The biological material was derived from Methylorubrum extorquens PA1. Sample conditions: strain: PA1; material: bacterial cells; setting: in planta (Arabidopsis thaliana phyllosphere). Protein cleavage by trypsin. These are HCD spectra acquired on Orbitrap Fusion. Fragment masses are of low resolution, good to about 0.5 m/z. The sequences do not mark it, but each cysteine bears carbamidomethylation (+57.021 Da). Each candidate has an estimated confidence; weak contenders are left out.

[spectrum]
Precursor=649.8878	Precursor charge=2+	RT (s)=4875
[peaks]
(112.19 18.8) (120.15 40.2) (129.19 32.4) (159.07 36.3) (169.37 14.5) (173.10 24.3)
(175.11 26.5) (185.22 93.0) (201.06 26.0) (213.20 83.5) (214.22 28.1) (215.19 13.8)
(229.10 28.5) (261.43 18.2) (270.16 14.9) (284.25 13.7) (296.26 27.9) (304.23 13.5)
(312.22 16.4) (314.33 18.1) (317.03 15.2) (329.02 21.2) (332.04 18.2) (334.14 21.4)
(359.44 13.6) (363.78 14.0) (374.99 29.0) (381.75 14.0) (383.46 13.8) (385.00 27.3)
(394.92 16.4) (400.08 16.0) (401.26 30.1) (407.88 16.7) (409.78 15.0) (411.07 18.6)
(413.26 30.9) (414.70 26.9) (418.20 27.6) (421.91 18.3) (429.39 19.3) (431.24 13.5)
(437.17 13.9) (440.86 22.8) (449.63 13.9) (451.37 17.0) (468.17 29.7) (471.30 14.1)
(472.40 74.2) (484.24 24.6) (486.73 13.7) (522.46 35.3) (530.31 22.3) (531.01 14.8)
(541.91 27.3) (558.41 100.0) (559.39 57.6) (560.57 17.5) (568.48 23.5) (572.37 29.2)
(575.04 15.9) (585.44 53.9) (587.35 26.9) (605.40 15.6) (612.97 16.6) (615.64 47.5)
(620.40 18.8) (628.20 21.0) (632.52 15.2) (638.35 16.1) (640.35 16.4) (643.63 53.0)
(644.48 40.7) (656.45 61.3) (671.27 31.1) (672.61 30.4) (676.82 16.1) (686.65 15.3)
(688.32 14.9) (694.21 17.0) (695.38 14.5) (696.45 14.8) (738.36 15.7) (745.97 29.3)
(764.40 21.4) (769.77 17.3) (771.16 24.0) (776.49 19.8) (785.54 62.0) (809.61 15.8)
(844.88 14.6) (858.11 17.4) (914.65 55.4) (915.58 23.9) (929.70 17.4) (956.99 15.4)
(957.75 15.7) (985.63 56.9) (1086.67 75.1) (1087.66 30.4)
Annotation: {"y1+": 175.11, "y3+": 401.26, "y4+": 472.40, "y5+": 585.44, "y6+": 656.45, "y6++": 329.02, "y7+": 785.54, "y8+": 914.65, "y9+": 985.63, "y10+": 1086.67, "b2+": 213.20, "b3+": 314.33, "b3-H2O+": 296.26, "b7-H2O+": 696.45, "a2+": 185.22, "y8+ isotope": 915.58, "y10+ isotope": 1087.66}
Match: VITAEEAIALIR (confidence 0.99)
Precursor mass error: +0.4 ppm; Explained intensity: 30%; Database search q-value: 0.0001; Observed mass: 1297.761 Da; Order not shown by the fragments: V1-I2